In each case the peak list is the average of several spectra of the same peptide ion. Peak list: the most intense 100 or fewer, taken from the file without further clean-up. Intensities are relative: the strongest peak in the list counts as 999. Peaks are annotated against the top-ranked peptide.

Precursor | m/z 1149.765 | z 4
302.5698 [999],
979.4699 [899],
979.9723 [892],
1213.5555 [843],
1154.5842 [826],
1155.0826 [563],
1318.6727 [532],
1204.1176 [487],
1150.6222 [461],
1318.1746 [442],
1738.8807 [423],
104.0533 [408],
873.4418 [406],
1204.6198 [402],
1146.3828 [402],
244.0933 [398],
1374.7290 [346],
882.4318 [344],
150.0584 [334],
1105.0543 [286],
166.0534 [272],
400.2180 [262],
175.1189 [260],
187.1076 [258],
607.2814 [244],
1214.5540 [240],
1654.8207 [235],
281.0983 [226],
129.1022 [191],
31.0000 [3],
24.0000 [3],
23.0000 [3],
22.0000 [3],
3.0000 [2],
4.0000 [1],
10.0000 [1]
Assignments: 150.0584 [y1 +M] | 281.0983 [y2 +M] | 1146.3828 [y13] | 400.2180 [b4] | 873.4418 [b9-H2O] | 104.0533 [M immonium]
Peptide candidates:
#1 SALQYAASVAGLMITTEC(cam)MVTDLPKNDAADLGAAGGMGGM(ox)GGMGGMM (10%)
#2 SALQYAASVAGLMITTEC(cam)MVTDLPKNDAADLGAAGGMGGMGGM(ox)GGMM (10%)
#3 SALQYAASVAGLMITTEC(cam)MVTDLPKNDAADLGAAGGM(ox)GGMGGMGGMM (10%)
#4 SALQYAASVAGLM(ox)ITTEC(cam)MVTDLPKNDAADLGAAGGMGGMGGMGGMM (10%)

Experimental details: In terms of species, the sample is from Escherichia coli. Fragmentation was carried out by HCD.